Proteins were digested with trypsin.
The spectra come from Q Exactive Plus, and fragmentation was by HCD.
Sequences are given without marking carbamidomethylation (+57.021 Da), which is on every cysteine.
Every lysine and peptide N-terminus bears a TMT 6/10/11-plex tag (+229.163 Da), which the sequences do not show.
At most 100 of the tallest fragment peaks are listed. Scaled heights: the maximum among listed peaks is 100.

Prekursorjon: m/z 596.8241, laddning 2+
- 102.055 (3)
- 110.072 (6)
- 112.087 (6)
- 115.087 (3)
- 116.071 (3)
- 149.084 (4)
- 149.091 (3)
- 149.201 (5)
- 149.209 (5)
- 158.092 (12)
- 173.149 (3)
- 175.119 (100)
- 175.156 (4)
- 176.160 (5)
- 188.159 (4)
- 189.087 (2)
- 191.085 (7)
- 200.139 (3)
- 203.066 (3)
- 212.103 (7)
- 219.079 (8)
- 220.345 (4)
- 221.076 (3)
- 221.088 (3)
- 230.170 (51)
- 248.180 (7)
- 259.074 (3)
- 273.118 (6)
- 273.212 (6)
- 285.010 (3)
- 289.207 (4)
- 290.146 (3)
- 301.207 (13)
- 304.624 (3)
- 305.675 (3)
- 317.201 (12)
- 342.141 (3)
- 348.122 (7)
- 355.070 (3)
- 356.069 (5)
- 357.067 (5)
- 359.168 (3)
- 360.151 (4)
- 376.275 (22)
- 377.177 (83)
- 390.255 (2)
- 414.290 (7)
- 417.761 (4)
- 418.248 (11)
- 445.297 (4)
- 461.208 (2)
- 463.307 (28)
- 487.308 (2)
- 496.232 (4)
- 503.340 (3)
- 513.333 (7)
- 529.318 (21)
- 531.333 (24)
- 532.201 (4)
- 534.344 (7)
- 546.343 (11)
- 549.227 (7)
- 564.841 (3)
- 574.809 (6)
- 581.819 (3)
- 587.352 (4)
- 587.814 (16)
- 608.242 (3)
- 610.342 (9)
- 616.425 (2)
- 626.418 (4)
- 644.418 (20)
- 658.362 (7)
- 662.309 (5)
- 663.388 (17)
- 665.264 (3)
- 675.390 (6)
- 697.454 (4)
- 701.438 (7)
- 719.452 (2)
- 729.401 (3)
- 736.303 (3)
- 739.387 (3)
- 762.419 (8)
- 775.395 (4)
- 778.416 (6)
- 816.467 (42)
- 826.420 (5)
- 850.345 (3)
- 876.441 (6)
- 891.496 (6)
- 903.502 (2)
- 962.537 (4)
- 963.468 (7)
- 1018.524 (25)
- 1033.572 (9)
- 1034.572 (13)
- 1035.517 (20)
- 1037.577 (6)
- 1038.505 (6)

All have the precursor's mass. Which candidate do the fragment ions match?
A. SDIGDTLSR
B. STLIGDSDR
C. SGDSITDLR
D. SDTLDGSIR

Choice B, STLIGDSDR. Matches (b and y ions) = 4 for A, 15 for B, 4 for C and 4 for D.

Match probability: 99%
Matched peaks: 112.087 -> Imm-R-NH3; 158.092 -> y1-NH3; 175.119 -> y1; 203.066 -> int DS; 230.170 -> tag ion; 273.118 -> y2-NH3; 289.207 -> a1; 290.146 -> y2; 317.201 -> b1; 359.168 -> y3-H2O; 360.151 -> y3-NH3; 377.177 -> y3; 390.255 -> a2; 418.248 -> b2; 503.340 -> a3; 531.333 -> b3; 532.201 -> y5-NH3; 549.227 -> y5; 587.814 -> precursor-H2O 2+; 616.425 -> a4; 644.418 -> b4; 662.309 -> y6; 701.438 -> b5; 775.395 -> y7; 816.467 -> b6; 876.441 -> y8; 903.502 -> b7; 1018.524 -> b8
Likely co-fragmented peptide: ALDEASK, 2+, precursor 596.35. Ions: 376.275 -> y1; 414.290 -> b2; 463.307 -> y2; 529.318 -> b3; 534.344 -> y3; 658.362 -> b4; 663.388 -> y4; 729.401 -> b5; 778.416 -> y5; 891.496 -> y6